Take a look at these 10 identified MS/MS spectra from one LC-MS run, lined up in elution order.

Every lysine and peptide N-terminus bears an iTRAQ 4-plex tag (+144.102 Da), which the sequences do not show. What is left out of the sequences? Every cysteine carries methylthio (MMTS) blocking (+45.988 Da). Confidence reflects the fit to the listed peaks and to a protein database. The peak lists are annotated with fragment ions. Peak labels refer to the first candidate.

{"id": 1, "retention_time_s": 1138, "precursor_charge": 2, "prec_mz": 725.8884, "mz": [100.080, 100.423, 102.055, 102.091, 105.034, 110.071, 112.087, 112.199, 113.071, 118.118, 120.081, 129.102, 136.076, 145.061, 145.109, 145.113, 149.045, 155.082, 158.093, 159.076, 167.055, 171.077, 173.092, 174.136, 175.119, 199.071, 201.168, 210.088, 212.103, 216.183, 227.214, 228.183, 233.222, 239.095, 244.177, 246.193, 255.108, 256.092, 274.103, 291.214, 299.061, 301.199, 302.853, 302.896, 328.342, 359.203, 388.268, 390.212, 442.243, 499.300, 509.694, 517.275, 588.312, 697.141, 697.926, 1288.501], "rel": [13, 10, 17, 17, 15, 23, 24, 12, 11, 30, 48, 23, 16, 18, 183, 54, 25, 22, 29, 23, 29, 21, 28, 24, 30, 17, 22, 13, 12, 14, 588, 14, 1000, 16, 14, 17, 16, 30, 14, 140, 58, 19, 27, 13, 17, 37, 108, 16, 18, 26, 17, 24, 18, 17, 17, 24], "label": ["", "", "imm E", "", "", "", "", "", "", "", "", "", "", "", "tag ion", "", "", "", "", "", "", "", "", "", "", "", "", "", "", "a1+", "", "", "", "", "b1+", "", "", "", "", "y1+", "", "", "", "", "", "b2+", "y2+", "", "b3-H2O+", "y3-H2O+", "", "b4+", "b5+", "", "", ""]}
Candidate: VDTGATGSTEPK
Confidence in the match: probable
Modified residues: only the fixed ones
Protein's organism: Mus musculus
Precursor neutral mass: 1449.762 Da

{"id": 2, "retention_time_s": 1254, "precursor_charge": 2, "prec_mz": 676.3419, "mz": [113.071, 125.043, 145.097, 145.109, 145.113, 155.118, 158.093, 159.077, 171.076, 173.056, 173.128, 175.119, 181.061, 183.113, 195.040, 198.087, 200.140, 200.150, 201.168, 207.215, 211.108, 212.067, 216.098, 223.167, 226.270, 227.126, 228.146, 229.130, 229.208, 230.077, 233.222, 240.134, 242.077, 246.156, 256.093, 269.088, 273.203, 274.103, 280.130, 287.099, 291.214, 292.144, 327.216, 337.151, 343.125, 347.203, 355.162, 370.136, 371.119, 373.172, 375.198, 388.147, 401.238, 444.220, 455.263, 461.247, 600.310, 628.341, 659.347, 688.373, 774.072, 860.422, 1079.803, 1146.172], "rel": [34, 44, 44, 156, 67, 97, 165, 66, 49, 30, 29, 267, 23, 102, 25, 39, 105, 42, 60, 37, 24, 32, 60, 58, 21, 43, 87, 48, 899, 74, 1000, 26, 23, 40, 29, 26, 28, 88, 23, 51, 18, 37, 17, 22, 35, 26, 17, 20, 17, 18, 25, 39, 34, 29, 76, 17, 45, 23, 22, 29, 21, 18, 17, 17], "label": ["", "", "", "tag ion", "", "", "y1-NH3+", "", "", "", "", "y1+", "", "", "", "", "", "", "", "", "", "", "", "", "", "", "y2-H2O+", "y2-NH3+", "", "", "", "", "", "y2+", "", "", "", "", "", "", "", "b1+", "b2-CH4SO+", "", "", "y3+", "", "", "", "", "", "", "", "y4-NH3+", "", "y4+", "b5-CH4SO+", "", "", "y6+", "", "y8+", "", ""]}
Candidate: M[+15.9949]VTGDNINTAR
Confidence in the match: probable
Modified residues: oxidation on M1
Precursor neutral mass: 1350.669 Da

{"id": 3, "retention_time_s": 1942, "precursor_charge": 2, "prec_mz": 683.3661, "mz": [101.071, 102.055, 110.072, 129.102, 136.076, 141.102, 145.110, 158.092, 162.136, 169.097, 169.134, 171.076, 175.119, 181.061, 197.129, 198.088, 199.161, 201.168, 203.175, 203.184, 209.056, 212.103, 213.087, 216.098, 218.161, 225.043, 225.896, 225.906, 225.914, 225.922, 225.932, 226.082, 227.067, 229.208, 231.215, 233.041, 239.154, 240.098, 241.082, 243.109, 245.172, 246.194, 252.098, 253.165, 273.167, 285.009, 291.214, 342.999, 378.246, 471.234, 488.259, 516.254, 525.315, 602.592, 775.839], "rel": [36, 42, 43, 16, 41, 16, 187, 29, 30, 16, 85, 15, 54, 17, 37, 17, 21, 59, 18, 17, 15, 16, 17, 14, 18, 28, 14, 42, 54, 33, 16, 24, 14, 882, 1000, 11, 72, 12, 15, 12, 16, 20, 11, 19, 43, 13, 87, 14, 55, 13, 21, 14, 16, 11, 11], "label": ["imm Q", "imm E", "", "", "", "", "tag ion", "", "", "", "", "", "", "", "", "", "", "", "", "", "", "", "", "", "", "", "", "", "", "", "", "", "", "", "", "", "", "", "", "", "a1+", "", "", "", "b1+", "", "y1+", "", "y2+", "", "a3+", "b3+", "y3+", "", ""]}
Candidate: QNEEPVFSK
Confidence in the match: probable
Modified residues: only the fixed ones
Protein's organism: Mus musculus
Precursor neutral mass: 1364.718 Da

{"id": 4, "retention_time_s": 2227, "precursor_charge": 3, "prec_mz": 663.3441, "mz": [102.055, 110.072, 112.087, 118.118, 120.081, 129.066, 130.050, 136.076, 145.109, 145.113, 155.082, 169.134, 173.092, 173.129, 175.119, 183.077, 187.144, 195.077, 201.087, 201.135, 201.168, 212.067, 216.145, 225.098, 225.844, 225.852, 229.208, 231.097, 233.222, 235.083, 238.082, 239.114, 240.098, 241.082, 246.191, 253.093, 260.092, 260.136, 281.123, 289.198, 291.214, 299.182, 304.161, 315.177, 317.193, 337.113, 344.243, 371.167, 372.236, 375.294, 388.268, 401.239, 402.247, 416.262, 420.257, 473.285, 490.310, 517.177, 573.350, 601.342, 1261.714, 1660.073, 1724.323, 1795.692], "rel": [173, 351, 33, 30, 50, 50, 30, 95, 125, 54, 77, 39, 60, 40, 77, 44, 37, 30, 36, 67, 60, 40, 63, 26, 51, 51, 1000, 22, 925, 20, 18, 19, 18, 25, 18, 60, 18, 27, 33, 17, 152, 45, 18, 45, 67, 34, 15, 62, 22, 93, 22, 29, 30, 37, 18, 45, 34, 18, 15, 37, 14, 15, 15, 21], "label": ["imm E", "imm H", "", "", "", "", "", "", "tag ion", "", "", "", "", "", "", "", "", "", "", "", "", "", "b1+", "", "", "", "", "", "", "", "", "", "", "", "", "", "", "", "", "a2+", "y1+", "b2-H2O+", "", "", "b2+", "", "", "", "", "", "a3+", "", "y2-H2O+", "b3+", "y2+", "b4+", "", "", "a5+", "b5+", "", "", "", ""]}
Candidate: ATVGQAEEATIDHTEK
Confidence in the match: probable
Modified residues: only the fixed ones
Protein's organism: Mus musculus
Precursor neutral mass: 1987.010 Da

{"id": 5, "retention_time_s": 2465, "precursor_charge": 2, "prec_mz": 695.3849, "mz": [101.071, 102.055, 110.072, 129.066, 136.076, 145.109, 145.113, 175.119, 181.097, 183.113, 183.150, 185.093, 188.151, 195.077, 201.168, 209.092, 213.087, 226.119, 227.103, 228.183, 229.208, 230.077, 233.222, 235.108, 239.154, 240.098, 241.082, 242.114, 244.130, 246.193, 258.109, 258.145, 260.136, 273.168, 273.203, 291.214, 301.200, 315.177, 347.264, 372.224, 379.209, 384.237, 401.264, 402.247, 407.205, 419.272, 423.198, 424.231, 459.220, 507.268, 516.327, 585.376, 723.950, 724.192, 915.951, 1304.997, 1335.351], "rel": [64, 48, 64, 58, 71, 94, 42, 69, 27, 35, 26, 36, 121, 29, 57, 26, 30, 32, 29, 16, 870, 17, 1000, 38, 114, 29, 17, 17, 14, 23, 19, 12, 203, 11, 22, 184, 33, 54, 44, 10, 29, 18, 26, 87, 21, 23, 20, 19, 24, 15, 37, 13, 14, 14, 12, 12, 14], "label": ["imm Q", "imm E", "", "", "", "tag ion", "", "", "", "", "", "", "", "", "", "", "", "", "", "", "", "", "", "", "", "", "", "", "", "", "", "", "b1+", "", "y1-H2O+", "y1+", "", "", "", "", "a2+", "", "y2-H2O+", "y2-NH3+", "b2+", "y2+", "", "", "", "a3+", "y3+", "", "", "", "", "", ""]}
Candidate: DFQEPLPQK
Confidence in the match: probable
Modified residues: only the fixed ones
Protein's organism: Mus musculus
Precursor neutral mass: 1388.755 Da

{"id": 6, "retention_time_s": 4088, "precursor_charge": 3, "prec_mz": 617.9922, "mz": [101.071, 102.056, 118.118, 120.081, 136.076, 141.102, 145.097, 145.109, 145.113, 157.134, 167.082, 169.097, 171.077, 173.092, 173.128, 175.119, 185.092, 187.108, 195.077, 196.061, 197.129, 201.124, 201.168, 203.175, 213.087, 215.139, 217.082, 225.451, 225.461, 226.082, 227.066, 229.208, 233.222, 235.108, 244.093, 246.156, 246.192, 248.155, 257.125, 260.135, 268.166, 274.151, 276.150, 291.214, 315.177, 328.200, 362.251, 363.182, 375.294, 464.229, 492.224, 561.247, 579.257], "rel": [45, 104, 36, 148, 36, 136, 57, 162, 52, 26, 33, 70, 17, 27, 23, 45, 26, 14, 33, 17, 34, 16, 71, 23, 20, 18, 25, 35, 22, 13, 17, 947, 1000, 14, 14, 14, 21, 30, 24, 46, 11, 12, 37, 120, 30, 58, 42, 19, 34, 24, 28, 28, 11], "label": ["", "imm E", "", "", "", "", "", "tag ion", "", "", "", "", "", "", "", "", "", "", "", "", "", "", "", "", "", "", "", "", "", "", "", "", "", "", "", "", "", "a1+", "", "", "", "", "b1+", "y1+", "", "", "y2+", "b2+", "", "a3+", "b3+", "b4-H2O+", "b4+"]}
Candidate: MSESLETDPAITAAK
Confidence in the match: probable
Modified residues: only the fixed ones
Protein's organism: Mus musculus
Precursor neutral mass: 1850.955 Da

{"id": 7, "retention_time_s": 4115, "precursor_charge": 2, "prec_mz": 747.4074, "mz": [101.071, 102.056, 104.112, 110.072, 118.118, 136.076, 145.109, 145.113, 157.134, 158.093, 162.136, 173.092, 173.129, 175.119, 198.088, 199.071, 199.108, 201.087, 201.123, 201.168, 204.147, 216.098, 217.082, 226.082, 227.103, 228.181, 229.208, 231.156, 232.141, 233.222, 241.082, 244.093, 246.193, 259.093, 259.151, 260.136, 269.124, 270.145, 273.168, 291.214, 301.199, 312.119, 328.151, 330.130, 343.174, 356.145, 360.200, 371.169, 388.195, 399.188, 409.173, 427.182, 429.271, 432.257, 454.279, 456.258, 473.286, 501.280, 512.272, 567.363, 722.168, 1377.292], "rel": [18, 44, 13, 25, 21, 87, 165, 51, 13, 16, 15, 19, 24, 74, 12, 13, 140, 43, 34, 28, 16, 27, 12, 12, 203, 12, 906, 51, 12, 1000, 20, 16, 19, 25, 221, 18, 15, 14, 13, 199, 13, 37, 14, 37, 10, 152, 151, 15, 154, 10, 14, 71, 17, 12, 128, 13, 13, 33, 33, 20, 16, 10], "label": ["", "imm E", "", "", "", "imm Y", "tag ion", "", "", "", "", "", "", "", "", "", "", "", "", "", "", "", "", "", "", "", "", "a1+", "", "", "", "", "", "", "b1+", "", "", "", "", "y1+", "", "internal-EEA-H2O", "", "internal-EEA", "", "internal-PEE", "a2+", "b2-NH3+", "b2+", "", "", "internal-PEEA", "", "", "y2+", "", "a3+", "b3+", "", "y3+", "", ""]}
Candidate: NEIPEEALYK
Confidence in the match: confident
Modified residues: only the fixed ones
Protein's organism: Mus musculus
Precursor neutral mass: 1492.800 Da

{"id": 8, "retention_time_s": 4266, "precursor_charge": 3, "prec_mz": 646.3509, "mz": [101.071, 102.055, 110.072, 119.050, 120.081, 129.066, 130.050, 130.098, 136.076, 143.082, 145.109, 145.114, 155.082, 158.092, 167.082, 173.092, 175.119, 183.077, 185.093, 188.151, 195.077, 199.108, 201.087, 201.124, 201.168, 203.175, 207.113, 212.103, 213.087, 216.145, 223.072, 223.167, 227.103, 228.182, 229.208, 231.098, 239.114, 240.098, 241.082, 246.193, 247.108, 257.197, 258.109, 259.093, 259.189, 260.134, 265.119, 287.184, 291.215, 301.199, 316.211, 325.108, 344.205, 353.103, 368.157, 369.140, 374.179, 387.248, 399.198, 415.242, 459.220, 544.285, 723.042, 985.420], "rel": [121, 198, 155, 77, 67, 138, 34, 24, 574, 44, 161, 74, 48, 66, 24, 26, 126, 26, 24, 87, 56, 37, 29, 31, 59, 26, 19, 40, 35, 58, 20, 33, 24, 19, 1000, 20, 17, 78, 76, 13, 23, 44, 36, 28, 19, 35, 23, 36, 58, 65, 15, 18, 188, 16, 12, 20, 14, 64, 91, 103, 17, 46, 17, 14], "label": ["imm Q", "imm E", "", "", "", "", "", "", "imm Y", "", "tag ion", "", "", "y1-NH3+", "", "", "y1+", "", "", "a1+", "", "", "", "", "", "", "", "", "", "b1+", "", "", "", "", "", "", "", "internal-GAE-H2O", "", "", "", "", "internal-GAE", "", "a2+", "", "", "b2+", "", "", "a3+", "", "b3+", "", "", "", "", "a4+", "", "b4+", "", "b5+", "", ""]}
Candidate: AAGAEEYAQQEVVKR
Confidence in the match: probable
Modified residues: only the fixed ones
Protein's organism: Mus musculus
Precursor neutral mass: 1936.031 Da

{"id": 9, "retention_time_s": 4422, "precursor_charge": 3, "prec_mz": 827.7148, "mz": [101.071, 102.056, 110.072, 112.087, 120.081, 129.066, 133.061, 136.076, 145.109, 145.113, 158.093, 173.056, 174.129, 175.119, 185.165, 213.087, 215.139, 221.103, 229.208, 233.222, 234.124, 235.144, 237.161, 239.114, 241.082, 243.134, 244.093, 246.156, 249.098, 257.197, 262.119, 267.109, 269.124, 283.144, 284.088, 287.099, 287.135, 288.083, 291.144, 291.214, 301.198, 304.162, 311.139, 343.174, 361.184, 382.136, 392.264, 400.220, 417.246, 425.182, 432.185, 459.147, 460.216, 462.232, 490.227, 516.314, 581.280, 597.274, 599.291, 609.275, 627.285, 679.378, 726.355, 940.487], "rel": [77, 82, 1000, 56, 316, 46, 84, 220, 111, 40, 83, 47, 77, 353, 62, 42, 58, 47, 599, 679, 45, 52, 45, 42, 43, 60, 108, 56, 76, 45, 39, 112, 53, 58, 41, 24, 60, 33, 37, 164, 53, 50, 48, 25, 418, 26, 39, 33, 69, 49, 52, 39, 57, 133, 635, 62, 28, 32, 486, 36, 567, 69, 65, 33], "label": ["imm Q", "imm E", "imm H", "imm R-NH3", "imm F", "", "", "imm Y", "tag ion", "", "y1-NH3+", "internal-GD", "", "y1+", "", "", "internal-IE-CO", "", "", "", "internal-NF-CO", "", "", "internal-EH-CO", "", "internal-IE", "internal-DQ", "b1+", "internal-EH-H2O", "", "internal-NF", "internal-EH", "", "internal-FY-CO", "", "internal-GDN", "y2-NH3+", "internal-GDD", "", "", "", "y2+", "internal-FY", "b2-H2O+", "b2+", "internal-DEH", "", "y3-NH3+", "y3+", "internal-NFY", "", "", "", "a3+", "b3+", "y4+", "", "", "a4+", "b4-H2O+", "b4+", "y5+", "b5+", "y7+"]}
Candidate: TDEHVIDQGDDGDNFYVIER
Confidence in the match: confident
Modified residues: only the fixed ones
Protein's organism: Mus musculus
Precursor neutral mass: 2480.123 Da

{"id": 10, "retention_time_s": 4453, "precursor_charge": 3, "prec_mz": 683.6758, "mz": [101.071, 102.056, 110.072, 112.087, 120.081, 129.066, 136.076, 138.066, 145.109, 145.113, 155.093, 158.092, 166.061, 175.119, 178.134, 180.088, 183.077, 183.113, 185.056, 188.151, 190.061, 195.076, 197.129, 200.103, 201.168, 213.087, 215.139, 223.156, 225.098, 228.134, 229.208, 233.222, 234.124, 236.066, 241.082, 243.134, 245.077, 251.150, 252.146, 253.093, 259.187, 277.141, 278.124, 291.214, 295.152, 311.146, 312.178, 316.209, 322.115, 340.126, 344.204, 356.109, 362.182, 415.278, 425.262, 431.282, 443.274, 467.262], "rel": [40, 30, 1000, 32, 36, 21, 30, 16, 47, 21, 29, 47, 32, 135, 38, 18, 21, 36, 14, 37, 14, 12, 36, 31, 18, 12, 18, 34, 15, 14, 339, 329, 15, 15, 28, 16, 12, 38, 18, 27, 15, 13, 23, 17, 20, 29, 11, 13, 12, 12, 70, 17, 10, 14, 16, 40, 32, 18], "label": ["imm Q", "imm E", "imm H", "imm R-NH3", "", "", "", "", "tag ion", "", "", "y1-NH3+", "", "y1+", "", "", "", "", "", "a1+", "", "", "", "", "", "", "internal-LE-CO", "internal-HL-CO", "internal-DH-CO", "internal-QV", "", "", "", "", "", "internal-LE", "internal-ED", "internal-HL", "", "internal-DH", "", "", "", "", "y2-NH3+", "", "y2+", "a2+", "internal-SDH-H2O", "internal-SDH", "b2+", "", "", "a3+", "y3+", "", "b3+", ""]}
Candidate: AQVQLDSDHLEEDIHR
Confidence in the match: probable
Modified residues: only the fixed ones
Protein's organism: Mus musculus
Precursor neutral mass: 2048.006 Da

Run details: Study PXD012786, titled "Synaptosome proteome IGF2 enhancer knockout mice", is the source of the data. The origin of the sample is Mus musculus. Conditions of this sample: strain: 129S1 background; material: striatal synaptosomes; itraq channels: wild type and Igf2 enhancer knockout striatum pools. Enzymatic digestion was performed using trypsin. The instrument used was Q Exactive.